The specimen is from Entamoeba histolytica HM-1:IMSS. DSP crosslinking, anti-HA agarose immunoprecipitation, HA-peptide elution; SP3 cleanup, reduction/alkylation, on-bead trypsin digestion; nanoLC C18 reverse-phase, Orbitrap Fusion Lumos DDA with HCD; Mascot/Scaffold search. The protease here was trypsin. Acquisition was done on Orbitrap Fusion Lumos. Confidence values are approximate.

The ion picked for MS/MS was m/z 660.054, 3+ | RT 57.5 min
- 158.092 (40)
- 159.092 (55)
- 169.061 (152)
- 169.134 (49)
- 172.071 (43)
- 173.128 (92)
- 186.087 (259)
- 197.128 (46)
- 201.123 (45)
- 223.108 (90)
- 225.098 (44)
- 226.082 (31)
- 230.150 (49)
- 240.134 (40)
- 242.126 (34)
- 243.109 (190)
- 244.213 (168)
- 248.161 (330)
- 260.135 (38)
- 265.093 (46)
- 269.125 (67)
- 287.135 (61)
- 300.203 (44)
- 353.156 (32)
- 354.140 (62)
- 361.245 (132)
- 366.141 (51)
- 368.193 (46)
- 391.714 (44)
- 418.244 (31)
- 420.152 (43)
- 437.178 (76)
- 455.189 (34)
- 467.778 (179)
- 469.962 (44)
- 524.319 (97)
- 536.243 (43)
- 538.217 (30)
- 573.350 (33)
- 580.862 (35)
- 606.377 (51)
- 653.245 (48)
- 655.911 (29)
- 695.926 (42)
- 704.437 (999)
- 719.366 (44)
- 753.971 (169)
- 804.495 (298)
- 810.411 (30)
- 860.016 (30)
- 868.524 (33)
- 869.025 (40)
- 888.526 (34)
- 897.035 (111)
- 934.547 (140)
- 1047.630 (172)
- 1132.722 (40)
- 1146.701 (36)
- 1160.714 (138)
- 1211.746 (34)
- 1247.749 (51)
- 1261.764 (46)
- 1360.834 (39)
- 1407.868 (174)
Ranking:
1) ANGQTVPVAIRPSNVIITK - firm
Chemical formula: C87H152N26O26
Calculated mass: 1977.1371 Da
Share of listed intensity explained: 65%
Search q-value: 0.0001
Source protein: 60S ribosomal protein L26, putative (EHI_111570, C4M569)
Taxon: Entamoeba histolytica
Measured neutral mass: 1977.140 Da
Residues whose order the peaks leave open: A1-N2, A9-I16, T18-K19
Assignments: 158.092 = a2, 169.061 = b2-NH3, 169.134 = int(VP-CO), 172.071 = int(NG), 173.128 = int(TV-CO), 186.087 = b2, 197.128 = int(VP), 201.123 = int(TV), 225.098 = b3-H2O, 226.082 = b3-NH3, 230.150 = y2-H2O, 243.109 = b3, 248.161 = y2, 269.125 = int(GQT-H2O), 287.135 = int(GQT), 353.156 = b4-H2O, 354.140 = b4-NH3, 361.245 = y3, 455.189 = b5-NH3, 606.377 = y11(2+), 655.911 = y12(2+), 695.926 = y13-NH3(2+), 704.437 = y13(2+), 753.971 = y14(2+), 804.495 = y15(2+), 860.016 = y16-NH3(2+), 868.524 = y16(2+), 869.025 = y16(2+) isotope, 888.526 = y17-NH3(2+), 897.035 = y17(2+), 1211.746 = y11, 1407.868 = y13